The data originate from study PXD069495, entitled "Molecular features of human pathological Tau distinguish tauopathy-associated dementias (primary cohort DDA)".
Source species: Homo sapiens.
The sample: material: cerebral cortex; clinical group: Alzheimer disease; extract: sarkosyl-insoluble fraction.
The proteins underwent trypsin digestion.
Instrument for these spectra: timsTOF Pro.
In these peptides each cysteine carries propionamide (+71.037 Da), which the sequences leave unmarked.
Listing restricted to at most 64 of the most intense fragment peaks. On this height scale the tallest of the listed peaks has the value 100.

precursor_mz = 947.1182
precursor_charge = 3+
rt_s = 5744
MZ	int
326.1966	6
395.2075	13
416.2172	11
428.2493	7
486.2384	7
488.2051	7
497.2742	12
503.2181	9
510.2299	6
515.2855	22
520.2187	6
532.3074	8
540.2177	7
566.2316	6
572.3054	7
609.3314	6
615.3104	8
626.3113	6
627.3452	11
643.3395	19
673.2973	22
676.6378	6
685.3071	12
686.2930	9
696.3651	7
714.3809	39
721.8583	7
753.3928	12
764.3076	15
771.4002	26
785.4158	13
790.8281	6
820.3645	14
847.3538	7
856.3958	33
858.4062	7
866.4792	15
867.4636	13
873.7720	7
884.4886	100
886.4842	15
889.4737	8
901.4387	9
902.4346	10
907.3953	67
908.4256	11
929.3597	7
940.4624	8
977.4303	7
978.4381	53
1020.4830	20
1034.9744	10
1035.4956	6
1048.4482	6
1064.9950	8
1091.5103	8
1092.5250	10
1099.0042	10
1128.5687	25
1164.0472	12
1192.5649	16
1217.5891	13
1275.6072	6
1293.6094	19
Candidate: AVSTGVQAGIPM[Oxidation]PCFTTALSFYDGYR 99%
Mods: oxidation on M12; Chemical formula: C127H191N31O39S2; Precursor error: -1.0 ppm; Share of listed intensity explained: 67%; Bond coverage: 16 of 25; Protein match: 6-phosphogluconate dehydrogenase, decarboxylating (PGD, P52209); Location: 409-434; Protein's organism: Homo sapiens; Stretches of unproven order: A1-G5, P11-M12, P13-F15, G24-R26
Ion assignments:
- 395.2075: y3
- 416.2172: b5
- 497.2742: b6-H2O
- 510.2299: y4
- 515.2855: b6
- 626.3113: b7-NH3
- 643.3395: b7
- 673.2973: y5
- 696.3651: b8-H2O
- 714.3809: b8
- 753.3928: b9-H2O
- 764.3076: int. PM[Oxidation]PCFT
- 771.4002: b9
- 820.3645: y6
- 856.3958: y14²⁺
- 866.4792: b10-H2O
- 867.4636: b10-NH3
- 884.4886: b10
- 907.3953: y7
- 978.4381: y16²⁺
- 1020.4830: y8
- 1034.9744: y17²⁺
- 1091.5103: y9
- 1099.0042: y19²⁺
- 1128.5687: b12
- 1192.5649: y10
- 1275.6072: y11-H2O
- 1293.6094: y11